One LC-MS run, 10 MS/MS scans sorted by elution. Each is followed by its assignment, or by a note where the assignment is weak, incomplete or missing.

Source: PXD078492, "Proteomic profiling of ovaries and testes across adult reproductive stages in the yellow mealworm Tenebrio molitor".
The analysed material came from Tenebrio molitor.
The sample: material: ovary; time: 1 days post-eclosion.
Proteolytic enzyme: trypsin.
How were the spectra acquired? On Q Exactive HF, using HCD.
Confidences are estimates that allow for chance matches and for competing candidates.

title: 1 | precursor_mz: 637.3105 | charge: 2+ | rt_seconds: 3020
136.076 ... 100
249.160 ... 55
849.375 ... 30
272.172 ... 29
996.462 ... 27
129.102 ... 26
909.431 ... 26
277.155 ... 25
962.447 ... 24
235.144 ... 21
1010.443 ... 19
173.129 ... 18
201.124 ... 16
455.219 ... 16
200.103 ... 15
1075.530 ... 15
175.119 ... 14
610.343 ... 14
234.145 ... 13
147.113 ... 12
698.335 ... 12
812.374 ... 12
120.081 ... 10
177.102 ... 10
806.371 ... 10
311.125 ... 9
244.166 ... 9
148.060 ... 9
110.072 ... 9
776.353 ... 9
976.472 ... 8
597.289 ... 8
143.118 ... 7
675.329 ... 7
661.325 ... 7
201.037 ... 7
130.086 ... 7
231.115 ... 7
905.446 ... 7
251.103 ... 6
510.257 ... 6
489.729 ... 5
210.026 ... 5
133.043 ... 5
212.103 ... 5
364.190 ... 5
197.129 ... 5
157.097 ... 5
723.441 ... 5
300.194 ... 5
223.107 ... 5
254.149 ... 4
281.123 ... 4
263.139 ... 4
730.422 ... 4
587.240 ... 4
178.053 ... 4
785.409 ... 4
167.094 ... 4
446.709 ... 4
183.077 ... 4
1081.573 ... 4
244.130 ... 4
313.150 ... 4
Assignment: LYSPNTSFESK via the M+1 peak (99%)
Labelled peaks: 147.11 -> y1; 234.15 -> y2; 510.26 -> y4; 597.29 -> y5; 698.34 -> y6; 812.37 -> y7; 909.43 -> y8; 455.22 -> y8++; 996.46 -> y9; 277.16 -> b2; 364.19 -> b3; 129.10 -> y1-H2O; 130.09 -> y1-NH3; 446.71 -> y8-NH3++; 489.73 -> y9-H2O++; 249.16 -> a2; 212.10 -> int PN; 223.11 -> int YS-CO; 251.10 -> int YS; 313.15 -> int PNT; 120.08 -> imm(F); 136.08 -> imm(Y)

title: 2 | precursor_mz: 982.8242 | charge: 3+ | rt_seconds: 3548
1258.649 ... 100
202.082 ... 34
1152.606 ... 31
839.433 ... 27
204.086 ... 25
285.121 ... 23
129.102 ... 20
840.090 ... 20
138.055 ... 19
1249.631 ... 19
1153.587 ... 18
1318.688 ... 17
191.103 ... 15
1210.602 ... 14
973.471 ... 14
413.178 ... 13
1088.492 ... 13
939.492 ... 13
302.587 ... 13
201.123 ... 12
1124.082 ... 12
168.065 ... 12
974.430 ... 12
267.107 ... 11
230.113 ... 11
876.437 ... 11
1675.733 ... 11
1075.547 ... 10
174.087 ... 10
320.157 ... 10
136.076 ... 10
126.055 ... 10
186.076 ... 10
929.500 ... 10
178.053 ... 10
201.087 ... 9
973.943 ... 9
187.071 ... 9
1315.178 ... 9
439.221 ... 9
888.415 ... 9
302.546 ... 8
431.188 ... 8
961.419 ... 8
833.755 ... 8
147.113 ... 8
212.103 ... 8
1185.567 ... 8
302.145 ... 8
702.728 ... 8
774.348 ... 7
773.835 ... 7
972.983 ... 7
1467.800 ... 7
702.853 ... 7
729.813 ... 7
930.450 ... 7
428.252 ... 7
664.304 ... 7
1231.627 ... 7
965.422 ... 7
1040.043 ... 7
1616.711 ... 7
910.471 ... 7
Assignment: NSTQPDGPATTGH[+57.0215]GTPIAEKDATLTVGPR (30%)
Labelled peaks: 929.50 -> y9; 1467.80 -> y14; 910.47 -> y17++; 1040.04 -> y20++; 1075.55 -> y21++; 1124.08 -> y22++; 1152.61 -> y23++; 1258.65 -> y25++; 202.08 -> b2; 431.19 -> b4; 1249.63 -> y25-H2O++; 285.12 -> b3-H2O; 413.18 -> b4-H2O; 174.09 -> a2

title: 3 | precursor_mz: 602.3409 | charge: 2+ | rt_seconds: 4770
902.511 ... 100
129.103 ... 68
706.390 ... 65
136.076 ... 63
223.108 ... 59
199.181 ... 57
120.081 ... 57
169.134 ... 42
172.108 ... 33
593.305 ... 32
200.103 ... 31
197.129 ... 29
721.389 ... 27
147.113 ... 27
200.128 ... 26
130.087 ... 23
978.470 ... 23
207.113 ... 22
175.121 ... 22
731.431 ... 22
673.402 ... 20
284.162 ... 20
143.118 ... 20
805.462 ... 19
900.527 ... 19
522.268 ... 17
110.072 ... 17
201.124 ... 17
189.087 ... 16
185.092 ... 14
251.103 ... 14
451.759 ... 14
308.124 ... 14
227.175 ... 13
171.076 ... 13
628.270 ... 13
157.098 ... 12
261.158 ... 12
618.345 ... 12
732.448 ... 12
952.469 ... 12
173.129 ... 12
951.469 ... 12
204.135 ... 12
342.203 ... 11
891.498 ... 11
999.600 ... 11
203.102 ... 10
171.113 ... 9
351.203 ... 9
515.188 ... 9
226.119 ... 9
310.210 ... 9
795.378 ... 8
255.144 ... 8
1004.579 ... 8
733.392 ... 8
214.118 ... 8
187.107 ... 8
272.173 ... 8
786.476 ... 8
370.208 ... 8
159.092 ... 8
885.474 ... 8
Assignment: [+57.0215]-AALGLPAATSFK (35%)
Labelled peaks: 147.11 -> y1; 721.39 -> y7; 891.50 -> y9; 1004.58 -> y10; 200.10 -> b2; 370.21 -> b4; 129.10 -> y1-H2O; 130.09 -> y1-NH3; 805.46 -> b9-H2O; 172.11 -> a2; 120.08 -> imm(F)

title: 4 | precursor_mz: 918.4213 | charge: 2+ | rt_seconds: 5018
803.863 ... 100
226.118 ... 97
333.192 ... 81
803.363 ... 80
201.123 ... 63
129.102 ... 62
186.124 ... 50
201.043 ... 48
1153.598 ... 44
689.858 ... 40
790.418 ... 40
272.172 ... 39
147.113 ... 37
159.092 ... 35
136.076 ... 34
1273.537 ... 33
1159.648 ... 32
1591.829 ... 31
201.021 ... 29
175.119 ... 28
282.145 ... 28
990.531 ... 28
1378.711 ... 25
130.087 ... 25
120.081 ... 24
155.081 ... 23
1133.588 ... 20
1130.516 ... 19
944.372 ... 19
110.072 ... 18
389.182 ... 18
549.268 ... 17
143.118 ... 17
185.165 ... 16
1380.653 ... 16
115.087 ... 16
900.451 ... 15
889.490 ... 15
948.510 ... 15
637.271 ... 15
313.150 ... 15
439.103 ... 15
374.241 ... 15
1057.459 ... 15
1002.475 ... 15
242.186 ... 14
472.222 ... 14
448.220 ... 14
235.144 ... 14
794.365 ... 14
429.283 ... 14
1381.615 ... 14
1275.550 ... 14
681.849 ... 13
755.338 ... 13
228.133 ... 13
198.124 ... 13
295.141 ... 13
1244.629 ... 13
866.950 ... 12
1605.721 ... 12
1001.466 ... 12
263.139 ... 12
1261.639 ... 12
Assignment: DIPGASYESHDITDWK via the M+2 peak (99%)
Labelled peaks: 147.11 -> y1; 333.19 -> y2; 448.22 -> y3; 549.27 -> y4; 1001.47 -> y8; 1130.52 -> y9; 1605.72 -> y14; 803.36 -> y14++; 1057.46 -> b10; 129.10 -> y1-H2O; 130.09 -> y1-NH3; 794.37 -> y14-H2O++; 201.12 -> a2; 226.12 -> int PGA; 313.15 -> int PGAS; 110.07 -> imm(H); 136.08 -> imm(Y); 159.09 -> imm(W); 803.86 -> y14++ isotope; 1002.48 -> y8 isotope

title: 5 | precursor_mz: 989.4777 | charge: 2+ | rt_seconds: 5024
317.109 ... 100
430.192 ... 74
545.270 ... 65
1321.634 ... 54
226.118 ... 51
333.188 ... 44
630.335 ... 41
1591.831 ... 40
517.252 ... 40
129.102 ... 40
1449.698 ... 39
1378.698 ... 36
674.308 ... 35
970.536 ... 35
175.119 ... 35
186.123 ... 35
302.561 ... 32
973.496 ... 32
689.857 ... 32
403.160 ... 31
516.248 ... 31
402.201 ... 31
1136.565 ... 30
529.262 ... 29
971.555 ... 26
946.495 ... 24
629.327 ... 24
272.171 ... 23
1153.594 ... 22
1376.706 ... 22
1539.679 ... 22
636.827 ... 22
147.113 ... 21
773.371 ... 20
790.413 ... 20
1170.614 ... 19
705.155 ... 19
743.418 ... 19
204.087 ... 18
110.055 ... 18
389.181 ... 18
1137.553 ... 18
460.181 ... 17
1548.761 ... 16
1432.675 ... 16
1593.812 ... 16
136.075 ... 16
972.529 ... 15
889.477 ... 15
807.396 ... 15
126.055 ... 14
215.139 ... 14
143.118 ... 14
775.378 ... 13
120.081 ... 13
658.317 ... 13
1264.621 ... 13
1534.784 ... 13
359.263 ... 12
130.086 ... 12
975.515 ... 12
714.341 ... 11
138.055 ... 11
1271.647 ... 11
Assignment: [+57.0215]-SGDIVQGQYSLVEPDGTR (70%); alternatively SGD[+57.0215]IVQGQYSLVEPDGTR (5%)
Same sequence; the site is what is uncertain.
Labelled peaks, taking the likeliest candidate: 175.12 -> y1; 333.19 -> y3; 545.27 -> y5; 674.31 -> y6; 773.37 -> y7; 973.50 -> y9; 1136.57 -> y10; 1264.62 -> y11; 1321.63 -> y12; 1449.70 -> y13; 1548.76 -> y14; 317.11 -> b3; 430.19 -> b4; 529.26 -> b5; 714.34 -> b7; 1432.68 -> y13-NH3; 402.20 -> a4; 136.08 -> imm(Y)

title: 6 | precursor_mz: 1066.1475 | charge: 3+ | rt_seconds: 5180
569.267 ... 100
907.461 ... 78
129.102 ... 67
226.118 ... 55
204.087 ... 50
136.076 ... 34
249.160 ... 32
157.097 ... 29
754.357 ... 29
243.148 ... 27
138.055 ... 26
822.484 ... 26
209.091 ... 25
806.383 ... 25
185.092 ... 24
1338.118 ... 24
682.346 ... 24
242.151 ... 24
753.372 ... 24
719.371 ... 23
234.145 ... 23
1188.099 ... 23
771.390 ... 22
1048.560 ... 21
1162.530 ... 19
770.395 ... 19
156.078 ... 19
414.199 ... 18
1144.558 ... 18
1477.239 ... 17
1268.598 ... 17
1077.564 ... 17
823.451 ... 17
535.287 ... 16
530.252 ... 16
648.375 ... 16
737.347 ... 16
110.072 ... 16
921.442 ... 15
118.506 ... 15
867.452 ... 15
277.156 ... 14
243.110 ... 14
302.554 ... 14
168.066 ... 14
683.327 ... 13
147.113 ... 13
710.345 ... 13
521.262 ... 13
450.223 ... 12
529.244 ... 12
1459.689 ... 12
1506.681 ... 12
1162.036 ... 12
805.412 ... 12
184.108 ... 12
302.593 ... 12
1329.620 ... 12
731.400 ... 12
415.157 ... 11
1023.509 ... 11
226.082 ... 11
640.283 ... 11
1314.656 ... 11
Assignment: SPSSDSVNVTLESIEEDNKENDSPTATDSK via the M+1 peak (80%); alternatively SPSSDSVN[+0.9840]VTLESIEEDNKENDSPTATDSK (5%)
The extra dalton could be deamidation or an isotope peak.
Labelled peaks, taking the likeliest candidate: 147.11 -> y1; 234.15 -> y2; 450.22 -> y4; 521.26 -> y5; 719.37 -> y7; 806.38 -> y8; 921.44 -> y9; 1162.04 -> y21++; 1268.60 -> y23++; 185.09 -> b2; 1338.12 -> b25++; 129.10 -> y1-H2O; 157.10 -> a2; 1162.53 -> y21++ isotope

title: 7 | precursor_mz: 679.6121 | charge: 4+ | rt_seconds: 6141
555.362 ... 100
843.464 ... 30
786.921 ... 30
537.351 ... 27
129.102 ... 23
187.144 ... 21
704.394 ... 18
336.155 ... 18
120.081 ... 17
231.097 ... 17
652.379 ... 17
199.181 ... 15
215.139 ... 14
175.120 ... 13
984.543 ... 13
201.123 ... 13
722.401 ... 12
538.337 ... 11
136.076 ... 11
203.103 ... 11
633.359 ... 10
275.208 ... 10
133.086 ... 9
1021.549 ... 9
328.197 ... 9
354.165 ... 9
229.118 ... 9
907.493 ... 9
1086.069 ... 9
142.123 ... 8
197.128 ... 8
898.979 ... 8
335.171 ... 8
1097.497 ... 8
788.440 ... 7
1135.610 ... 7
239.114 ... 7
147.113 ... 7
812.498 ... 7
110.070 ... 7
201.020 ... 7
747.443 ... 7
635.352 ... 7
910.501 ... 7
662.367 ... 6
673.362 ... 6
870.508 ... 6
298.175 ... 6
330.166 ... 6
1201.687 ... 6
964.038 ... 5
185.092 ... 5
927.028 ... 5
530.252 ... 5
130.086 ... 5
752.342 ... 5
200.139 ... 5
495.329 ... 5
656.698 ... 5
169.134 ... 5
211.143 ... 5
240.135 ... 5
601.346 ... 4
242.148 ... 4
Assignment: LTTEVEDLQIEVDRANAIASAAEKK via the M+1 peak (99%)
Labelled peaks: 147.11 -> y1; 275.21 -> y2; 633.36 -> y6; 704.39 -> y7; 722.40 -> y14++; 786.92 -> y15++; 843.46 -> y16++; 907.49 -> y17++; 964.04 -> y18++; 1021.55 -> y19++; 1086.07 -> y20++; 1135.61 -> y21++; 215.14 -> b2; 129.10 -> y1-H2O; 130.09 -> y1-NH3; 870.51 -> y9-H2O; 984.54 -> y10-H2O; 898.98 -> y17-NH3++; 197.13 -> b2-H2O; 298.18 -> b3-H2O; 187.14 -> a2; 330.17 -> int TEV

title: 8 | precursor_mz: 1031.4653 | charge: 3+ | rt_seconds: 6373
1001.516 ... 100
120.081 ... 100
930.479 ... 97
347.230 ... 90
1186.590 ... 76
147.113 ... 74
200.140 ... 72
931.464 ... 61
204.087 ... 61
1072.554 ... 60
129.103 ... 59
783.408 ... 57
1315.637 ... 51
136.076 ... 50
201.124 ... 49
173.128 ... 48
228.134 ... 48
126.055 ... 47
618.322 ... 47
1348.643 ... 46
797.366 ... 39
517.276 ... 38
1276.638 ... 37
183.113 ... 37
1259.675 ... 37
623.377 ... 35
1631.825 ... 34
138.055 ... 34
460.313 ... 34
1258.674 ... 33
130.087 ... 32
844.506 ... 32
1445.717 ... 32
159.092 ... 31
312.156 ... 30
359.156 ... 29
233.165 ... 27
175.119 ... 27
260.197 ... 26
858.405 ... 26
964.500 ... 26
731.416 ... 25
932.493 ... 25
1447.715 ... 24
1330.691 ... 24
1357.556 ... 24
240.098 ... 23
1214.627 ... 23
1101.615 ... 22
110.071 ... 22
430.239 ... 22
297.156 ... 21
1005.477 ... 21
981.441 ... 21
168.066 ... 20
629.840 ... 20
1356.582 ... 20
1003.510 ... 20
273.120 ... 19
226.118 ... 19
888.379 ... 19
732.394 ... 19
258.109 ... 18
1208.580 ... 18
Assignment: VTEQWAEHC[+57.0215]TNTGNFENAAFC[+57.0215]YISLK via the M+2 peak (98%)
Labelled peaks: 147.11 -> y1; 260.20 -> y2; 347.23 -> y3; 460.31 -> y4; 623.38 -> y5; 783.41 -> y6; 930.48 -> y7; 1001.52 -> y8; 1072.55 -> y9; 1186.59 -> y10; 1315.64 -> y11; 201.12 -> b2; 981.44 -> b8; 888.38 -> b15++; 129.10 -> y1-H2O; 130.09 -> y1-NH3; 183.11 -> b2-H2O; 312.16 -> b3-H2O; 173.13 -> a2; 240.10 -> int EQ-H2O; 258.11 -> int EQ; 273.12 -> int NTG; 359.16 -> int TEQ; 110.07 -> imm(H); 120.08 -> imm(F); 136.08 -> imm(Y); 159.09 -> imm(W)

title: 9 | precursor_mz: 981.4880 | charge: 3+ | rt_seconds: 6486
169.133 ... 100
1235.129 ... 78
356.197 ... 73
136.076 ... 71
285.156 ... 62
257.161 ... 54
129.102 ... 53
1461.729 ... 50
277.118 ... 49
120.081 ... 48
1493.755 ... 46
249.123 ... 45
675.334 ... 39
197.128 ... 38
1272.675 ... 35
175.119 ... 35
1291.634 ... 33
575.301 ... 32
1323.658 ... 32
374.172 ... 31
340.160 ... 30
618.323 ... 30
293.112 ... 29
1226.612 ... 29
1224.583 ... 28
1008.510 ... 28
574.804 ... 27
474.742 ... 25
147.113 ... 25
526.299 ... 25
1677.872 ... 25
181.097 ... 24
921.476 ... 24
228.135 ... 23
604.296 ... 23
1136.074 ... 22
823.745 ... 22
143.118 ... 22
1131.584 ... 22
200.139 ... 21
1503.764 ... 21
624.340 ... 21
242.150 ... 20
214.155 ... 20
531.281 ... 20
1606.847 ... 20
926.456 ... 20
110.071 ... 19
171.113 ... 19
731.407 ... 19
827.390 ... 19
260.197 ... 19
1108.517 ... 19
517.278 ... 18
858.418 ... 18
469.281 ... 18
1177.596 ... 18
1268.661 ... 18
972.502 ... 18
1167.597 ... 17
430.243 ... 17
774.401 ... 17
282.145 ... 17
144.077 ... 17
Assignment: EFPVPTTVNSASLHPDNTIFVAGGDDLK via the M+1 peak (90%)
Labelled peaks: 147.11 -> y1; 260.20 -> y2; 604.30 -> y6; 675.33 -> y7; 774.40 -> y8; 921.48 -> y9; 1461.73 -> y14; 1136.07 -> y22++; 1235.13 -> y24++; 277.12 -> b2; 374.17 -> b3; 1226.61 -> b24++; 129.10 -> y1-H2O; 926.46 -> y18-H2O++; 1177.60 -> y23-H2O++; 249.12 -> a2; 228.14 -> int VAG; 285.16 -> int VAGG; 110.07 -> imm(H); 120.08 -> imm(F)

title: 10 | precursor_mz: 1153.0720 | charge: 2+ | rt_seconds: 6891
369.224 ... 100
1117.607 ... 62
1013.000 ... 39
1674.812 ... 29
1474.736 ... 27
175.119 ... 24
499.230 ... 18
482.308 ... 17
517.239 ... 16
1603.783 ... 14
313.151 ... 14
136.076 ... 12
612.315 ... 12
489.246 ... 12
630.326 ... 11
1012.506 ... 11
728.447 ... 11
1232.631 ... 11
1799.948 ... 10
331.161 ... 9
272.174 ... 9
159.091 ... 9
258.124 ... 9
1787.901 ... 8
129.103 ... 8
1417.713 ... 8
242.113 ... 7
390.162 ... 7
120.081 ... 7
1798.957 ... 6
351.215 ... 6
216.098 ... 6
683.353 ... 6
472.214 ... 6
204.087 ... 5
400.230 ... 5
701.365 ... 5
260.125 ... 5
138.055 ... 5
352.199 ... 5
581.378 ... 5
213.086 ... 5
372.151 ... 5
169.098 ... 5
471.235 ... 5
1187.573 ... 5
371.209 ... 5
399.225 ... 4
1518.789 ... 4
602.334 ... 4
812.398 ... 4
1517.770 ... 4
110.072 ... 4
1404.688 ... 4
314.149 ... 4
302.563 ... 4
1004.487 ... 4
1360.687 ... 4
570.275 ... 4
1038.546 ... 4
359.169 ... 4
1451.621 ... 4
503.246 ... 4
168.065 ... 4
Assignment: TGTAWIAEGGQDPYEFVLPPR via the M+1 peak (99%)
Labelled peaks: 175.12 -> y1; 272.17 -> y2; 369.22 -> y3; 482.31 -> y4; 581.38 -> y5; 728.45 -> y6; 1117.61 -> y9; 1232.63 -> y10; 1360.69 -> y11; 1417.71 -> y12; 1474.74 -> y13; 1603.78 -> y14; 1674.81 -> y15; 1787.90 -> y16; 260.13 -> b3; 331.16 -> b4; 517.24 -> b5; 630.33 -> b6; 701.37 -> b7; 351.22 -> y3-H2O; 352.20 -> y3-NH3; 242.11 -> b3-H2O; 313.15 -> b4-H2O; 499.23 -> b5-H2O; 612.32 -> b6-H2O; 683.35 -> b7-H2O; 812.40 -> b8-H2O; 489.25 -> a5; 602.33 -> a6; 213.09 -> int DP; 258.12 -> int AW; 359.17 -> int TAW; 371.21 -> int AWI; 372.15 -> int EGGQ; 120.08 -> imm(F); 136.08 -> imm(Y); 159.09 -> imm(W)